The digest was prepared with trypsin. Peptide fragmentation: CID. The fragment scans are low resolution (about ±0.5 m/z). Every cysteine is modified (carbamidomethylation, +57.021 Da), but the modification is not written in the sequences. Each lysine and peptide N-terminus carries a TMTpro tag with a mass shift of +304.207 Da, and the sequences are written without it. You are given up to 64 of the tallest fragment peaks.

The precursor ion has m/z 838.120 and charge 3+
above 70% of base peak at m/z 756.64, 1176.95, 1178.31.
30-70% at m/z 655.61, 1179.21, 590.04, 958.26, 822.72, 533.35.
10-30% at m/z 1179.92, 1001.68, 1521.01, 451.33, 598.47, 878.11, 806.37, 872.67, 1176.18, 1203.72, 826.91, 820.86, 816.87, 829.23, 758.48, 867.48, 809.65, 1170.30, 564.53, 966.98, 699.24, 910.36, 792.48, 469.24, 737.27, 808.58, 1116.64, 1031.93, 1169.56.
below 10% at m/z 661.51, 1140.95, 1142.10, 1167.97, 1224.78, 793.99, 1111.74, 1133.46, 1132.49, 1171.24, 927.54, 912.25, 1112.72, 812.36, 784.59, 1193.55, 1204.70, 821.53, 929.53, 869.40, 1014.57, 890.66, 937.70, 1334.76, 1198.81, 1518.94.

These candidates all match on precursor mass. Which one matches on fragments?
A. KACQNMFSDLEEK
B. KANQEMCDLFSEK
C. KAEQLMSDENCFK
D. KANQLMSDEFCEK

C (KAEQLMSDENCFK). For the b and y ions, the match counts are 9 for A, 9 for B, 22 for C and 5 for D.

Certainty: almost certain, 99%
What each peak is:
y1	451.33
b4(2+)	533.35
b5(2+)	590.04
y2	598.47
b6(2+)	655.61
b7(2+)	699.24
b8(2+)	756.64
y3	758.48
b2	808.58
b9(2+)	820.86
y4	872.67
b10(2+)	878.11
b3	937.70
b11(2+)	958.26
y5	1001.68
b12(2+)	1031.93
y6	1116.64
y7	1203.72
y7 isotope	1204.70
y8	1334.76